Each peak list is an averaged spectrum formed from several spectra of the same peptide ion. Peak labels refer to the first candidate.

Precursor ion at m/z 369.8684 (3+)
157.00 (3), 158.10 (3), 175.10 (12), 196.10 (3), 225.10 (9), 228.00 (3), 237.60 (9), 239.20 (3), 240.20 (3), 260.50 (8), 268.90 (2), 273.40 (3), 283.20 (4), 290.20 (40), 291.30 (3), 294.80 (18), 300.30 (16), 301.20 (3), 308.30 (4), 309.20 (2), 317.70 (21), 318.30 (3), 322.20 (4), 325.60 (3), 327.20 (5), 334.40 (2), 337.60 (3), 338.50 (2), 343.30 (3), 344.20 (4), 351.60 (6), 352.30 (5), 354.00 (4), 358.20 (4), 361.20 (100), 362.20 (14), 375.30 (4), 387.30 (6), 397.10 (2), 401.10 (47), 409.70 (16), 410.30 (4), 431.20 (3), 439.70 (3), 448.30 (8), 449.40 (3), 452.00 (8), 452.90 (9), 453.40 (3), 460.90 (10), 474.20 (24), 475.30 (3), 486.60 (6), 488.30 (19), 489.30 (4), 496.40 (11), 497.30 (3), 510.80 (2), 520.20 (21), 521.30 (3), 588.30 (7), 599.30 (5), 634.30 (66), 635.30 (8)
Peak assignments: 175.10 -> y1 +R, 290.20 -> y2 +D, 361.20 -> y3 +A, 474.20 -> y4 +I, 237.60 -> y4^2, 588.30 -> y5 +N, 294.80 -> y5^2, 225.10 -> b4^2, 520.20 -> b5 +A, 634.30 -> b6 +N, 317.70 -> b6^2, 409.70 -> b8^2 +IA, 431.20 -> b4-18, 362.20 -> y3 iso1, 475.30 -> y4 iso1, 521.30 -> b5 iso1, 635.30 -> b6 iso1
What it could be:
1. HTIPANIADR: near certain
Molecular formula: C47H78N16O15 | Monoisotopic mass: 1106.5833 Da | Source protein: Acetyl-coenzyme A synthetase (acs, P27550) | Taxon: Escherichia coli | Residues the ladder does not order: H1-P4

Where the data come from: In terms of species, the sample is from Escherichia coli. Fragmentation type: CID. Fragment tolerance: 0.5 m/z.